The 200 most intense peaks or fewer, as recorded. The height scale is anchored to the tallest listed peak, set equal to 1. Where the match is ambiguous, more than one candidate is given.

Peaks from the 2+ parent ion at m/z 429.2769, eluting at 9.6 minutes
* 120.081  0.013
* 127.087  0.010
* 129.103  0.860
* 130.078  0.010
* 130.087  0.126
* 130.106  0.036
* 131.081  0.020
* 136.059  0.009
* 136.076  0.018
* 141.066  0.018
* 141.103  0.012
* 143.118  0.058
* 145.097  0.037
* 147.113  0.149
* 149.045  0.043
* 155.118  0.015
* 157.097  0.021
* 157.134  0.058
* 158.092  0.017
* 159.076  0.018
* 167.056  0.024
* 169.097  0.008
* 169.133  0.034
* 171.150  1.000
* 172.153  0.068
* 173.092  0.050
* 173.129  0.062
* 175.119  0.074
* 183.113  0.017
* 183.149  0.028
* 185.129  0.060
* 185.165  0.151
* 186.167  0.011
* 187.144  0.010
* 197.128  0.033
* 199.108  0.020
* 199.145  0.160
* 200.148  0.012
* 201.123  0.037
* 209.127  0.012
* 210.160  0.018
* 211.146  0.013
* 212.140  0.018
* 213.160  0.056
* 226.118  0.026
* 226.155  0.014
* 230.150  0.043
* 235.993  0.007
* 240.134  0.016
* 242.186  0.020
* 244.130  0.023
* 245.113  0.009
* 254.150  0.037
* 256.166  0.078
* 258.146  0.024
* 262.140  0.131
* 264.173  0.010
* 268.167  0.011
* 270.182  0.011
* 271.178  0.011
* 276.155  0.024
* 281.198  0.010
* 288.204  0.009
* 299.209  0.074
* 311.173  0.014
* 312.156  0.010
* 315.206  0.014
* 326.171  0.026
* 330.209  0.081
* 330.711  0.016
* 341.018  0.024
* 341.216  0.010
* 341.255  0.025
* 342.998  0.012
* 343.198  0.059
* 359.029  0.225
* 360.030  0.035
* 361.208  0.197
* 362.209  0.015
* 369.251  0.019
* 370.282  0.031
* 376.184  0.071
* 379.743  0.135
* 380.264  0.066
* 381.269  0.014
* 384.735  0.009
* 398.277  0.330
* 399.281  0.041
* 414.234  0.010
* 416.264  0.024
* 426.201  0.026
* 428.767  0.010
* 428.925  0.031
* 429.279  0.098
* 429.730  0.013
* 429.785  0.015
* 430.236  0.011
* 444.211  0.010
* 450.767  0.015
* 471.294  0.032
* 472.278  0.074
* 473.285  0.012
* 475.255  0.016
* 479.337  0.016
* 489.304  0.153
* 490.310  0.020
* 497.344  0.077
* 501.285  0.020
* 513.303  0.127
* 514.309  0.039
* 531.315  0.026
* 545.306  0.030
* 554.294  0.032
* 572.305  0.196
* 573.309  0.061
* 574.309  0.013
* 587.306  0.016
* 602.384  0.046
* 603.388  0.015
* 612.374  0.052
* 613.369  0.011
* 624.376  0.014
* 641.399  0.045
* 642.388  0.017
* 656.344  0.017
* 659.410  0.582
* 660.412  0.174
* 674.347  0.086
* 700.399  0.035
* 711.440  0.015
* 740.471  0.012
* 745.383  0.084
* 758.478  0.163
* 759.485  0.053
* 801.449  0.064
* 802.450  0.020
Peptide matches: {"VVGIKVDK": "99%"}
Mods: none; Chemical formula: C39H72N10O11; Matched intensity: 64%; Bonds covered: 7 of 7; Neutral mass: 856.539 Da; Residues the ladder does not order: none
Matched peaks: y1-18 (129.103), y1-17 (130.087), y1-18+i (130.106), y1 (147.113), VG internal (157.097), a2 (171.150), a2+i (172.153), b2 (199.145), b2+i (200.148), IK internal (242.186), y2-18 (244.130), y2-17 (245.113), b3 (256.166), y2 (262.140), VGI internal (270.182), GIK internal (299.209), y6(2+) (330.209), y6(2+)+i (330.711), a4 (341.255), y3-18 (343.198), y3 (361.208), y3+i (362.209), b4 (369.251), y7(2+) (379.743), VGIK internal (398.277), VGIK internal+i (399.281), parent(2+) (429.279), parent(2+)+i (429.785), y4-18 (471.294), y4-17 (472.278), y4-17+i (473.285), b5-18 (479.337), y4 (489.304), y4+i (490.310), b5 (497.344), y5 (602.384), y5+i (603.388), y6-18 (641.399), y6-17 (642.388), y6 (659.410), y6+i (660.412), b7 (711.440), y7-18 (740.471), y7 (758.478), y7+i (759.485)

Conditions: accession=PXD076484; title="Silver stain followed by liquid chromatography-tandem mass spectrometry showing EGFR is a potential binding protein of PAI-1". The sample was sourced from Homo sapiens. Experimental condition: strain: Panc-1; material: pancreatic ductal adenocarcinoma cells; treatment: pull-down with bait Flag-PAI-1; extract: anti-Flag immunoprecipitate. Proteins were cut into peptides with trypsin. Peptides were fragmented with HCD and the spectra were recorded on Q Exactive Plus.